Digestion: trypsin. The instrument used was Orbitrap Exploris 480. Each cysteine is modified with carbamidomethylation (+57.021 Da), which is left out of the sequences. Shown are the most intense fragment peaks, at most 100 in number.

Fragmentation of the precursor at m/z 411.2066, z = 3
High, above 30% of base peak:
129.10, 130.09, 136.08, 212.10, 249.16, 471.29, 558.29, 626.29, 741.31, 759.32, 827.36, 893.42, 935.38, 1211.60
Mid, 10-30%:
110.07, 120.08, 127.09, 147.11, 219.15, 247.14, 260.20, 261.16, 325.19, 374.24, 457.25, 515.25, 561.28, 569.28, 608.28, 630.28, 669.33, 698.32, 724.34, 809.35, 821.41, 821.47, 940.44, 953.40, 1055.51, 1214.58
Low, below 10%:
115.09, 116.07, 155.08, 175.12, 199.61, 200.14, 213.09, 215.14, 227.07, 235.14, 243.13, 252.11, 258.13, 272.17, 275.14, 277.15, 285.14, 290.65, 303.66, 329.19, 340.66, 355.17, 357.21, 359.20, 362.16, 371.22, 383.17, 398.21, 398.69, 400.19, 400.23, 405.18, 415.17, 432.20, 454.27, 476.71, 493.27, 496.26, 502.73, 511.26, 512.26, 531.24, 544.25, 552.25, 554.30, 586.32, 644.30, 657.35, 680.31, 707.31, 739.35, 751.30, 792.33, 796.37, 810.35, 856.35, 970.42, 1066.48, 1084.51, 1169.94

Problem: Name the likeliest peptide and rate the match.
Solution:
#1 KYIEEGNHGGK | 99%

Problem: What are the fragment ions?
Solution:
110.07: H immonium
129.10: y1-H2O
130.09: y1-NH3
136.08: Y immonium
147.11: y1
199.61: y4²⁺
252.11: int. HGG
261.16: y3
275.14: b2-NH3
285.14: y6²⁺
340.66: y7-H2O²⁺
398.21: y4
405.18: y8-H2O²⁺
512.26: y5
552.25: y10²⁺
569.28: y6
680.31: y7-H2O
698.32: y7
809.35: y8-H2O
810.35: y8-NH3
827.36: y8
940.44: y9
Looks chimeric with: EDRKDDPNLK, 3+, precursor 410.54. Ions: y2 260.20, y3 374.24, y4 471.29, y5 586.32, b5 644.30, b6 759.32, b8 970.42